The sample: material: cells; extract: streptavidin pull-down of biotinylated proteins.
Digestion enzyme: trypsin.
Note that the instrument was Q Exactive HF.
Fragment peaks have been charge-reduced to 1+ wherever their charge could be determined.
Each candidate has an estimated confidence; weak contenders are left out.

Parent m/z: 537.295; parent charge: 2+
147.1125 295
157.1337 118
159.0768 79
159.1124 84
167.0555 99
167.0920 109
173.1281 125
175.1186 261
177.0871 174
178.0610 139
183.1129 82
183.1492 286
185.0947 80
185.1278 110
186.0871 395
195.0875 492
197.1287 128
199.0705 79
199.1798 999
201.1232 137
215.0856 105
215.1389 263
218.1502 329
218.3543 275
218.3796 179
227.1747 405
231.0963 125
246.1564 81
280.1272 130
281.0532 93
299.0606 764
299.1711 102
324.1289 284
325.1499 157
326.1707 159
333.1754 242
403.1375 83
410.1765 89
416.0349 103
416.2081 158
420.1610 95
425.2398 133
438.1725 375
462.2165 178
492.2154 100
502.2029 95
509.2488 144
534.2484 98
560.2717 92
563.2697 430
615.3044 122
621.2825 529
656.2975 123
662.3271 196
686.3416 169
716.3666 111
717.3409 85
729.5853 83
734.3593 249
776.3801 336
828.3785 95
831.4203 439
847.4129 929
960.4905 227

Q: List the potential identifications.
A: ILANVTEDAK
Est. probability: 0.99
Could also be: none

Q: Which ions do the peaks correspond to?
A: 147.1125 is y1+, 199.1798 is a2+, 201.1232 is y2-NH3+, 218.1502 is y2+, 227.1747 is b2+, 299.1711 is int(LAN), 333.1754 is y3+, 462.2165 is y4+, 563.2697 is y5+, 662.3271 is y6+, 776.3801 is y7+, 847.4129 is y8+, 960.4905 is y9+